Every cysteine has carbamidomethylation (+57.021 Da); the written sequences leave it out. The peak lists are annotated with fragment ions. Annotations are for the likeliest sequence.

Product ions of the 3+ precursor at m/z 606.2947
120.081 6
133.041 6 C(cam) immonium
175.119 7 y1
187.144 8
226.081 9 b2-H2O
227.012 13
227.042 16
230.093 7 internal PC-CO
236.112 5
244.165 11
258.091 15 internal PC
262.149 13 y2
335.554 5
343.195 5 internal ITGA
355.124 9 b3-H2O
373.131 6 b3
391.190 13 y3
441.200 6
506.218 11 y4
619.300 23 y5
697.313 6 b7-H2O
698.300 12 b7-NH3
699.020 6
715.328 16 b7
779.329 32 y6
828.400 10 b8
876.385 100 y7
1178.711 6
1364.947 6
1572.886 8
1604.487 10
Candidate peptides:
1) ENEITGALLPCLDESR, firm
Chemical formula: C75H125N21O29S
Monoisotopic mass: 1815.8673 Da
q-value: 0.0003
Species: Homo sapiens
Precursor neutral mass: 1815.862 Da

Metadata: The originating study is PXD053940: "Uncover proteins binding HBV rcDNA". Sample origin: Homo sapiens. For digestion, trypsin was used. Instrument: Orbitrap Exploris 480, HCD.